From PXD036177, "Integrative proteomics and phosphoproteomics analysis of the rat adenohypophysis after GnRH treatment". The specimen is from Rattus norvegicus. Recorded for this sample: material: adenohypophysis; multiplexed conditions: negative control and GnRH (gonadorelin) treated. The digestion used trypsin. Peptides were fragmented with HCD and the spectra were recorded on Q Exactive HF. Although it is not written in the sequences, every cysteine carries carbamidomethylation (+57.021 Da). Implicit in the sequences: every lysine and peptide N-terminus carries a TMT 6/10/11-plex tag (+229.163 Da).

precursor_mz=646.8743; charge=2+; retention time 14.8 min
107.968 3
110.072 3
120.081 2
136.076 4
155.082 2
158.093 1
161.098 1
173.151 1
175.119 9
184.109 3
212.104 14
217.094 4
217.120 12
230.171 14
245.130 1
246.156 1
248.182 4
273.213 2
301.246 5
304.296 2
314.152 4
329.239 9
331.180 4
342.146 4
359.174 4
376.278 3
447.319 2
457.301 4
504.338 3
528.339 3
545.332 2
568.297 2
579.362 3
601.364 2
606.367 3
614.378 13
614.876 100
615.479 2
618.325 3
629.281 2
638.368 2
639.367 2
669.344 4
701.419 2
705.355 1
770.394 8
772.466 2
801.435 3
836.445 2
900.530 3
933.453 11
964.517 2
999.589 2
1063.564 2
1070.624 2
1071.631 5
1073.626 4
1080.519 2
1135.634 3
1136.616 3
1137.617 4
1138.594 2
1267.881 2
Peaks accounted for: 230.171 [intact tag], 301.246 [a1], 329.239 [b1], 376.278 [y1], 447.319 [y2], 457.301 [b2], 504.338 [y3], 528.339 [b3], 614.876 [prec-CH4SO++], 638.368 [prec-NH3++], 701.419 [y5-CH4SO], 964.517 [y7]
Best candidate: VQANM(ox)GAK
ID confidence: fairly confident
Modifications: oxidation on M5; Chemical formula: C49[13C]8H99N13[15N]2O16S; Monoisotopic mass: 1291.7324 Da; Cleavages seen: 6 of 7; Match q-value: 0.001; Protein's organism: Rattus norvegicus